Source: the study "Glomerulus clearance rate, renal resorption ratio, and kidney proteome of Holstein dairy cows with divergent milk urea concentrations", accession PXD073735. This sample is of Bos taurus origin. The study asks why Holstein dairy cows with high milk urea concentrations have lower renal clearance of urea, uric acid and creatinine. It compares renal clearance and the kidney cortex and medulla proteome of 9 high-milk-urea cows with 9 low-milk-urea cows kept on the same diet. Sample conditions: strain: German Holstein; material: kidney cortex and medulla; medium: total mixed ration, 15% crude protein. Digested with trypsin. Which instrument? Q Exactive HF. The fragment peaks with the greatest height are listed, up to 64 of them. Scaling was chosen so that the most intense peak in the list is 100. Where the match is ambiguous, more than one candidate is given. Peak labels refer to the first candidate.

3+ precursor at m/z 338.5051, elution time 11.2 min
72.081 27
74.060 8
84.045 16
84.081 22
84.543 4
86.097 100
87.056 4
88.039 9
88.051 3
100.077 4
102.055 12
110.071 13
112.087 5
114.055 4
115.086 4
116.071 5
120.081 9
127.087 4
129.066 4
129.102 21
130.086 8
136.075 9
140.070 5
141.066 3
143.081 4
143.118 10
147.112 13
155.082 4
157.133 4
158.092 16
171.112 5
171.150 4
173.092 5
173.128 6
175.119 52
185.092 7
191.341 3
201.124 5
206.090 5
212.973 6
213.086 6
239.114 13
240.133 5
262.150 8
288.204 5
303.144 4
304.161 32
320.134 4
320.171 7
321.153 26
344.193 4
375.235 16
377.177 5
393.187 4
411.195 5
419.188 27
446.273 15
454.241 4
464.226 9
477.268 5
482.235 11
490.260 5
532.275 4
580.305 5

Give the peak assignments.
  175.119 y(1)
  304.161 y(2)
  419.188 y(3)
  532.275 y(4)
  239.114 b(2)
  411.195 b(4)
  482.235 b(5)
  158.092 y(1)-NH3
  393.187 b(4)-H2O
  464.226 b(5)-H2O
  74.060 a(1)
  454.241 a(5)
  115.086 int AA-CO
  143.081 int AA
  155.082 int TA-H2O
  173.092 int TA
  84.045 imm(E-H2O)
  86.097 imm(L/I)
  88.039 imm(D)
  102.055 imm(E)
  110.071 imm(H)
  112.087 imm(R-NH3)

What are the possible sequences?
THTAALDER
Estimated confidence: very strong

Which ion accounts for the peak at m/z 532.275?
m/z 532.275: y(4), the last 4 residues (LDER), charge 1+.

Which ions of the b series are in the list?
b2, b4 and b5.

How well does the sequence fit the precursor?
A theoretical m/z of 338.5052 puts the error at -0.3 ppm.